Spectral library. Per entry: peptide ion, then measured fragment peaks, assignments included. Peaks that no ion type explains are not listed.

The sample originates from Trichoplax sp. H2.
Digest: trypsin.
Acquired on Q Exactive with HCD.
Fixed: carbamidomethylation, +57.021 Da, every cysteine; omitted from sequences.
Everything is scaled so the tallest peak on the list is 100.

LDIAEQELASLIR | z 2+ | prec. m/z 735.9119
157.1337	5	internal IA-28
159.0780	4	internal AS
175.1187	51	y1
185.1282	26	internal IA
201.0872	27	internal AE
201.1235	31	a2
229.1178	70	b2
230.1147	4	internal EQ-28
243.1326	5	internal EL
258.1073	12	internal EQ
288.2022	19	y2
300.1540	22	internal DIA
314.1699	15	internal IAE
314.2057	7	a3
329.1437	6	internal AEQ
342.2003	38	b3
401.2882	8	y3
413.2380	13	b4
429.1962	20	internal DIAE
456.2662	5	y8-18(2+)
488.3164	52	y4
514.2836	5	a5
521.2845	5	y9-17(2+)
542.2769	6	b5
559.3605	52	y5
672.4406	52	y6
801.4836	67	y7
912.5001	9	y8-17
929.5408	87	y8
1040.5651	7	y9-18
1058.5815	73	y9
1129.6207	100	y10
1242.6935	8	y11
Est. probability: 0.99

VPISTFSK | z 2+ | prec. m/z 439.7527
70.0657	49	P immonium
72.0813	42	V immonium
74.0607	5	T immonium
84.0812	14	K-17 immonium
86.0969	100	L/I immonium
120.0806	8	F immonium
129.1021	11	y1-18
130.0860	6	y1-17
147.1127	10	y1
169.1332	4	a2
183.1135	2	internal IS-18
183.1489	15	internal PI-28
197.1280	4	b2
201.1237	2	internal IS
211.1435	2	internal PI
381.2133	2	y3
390.2175	23	y7(2+)
569.2939	8	y5
682.3768	4	y6
Est. probability: 0.95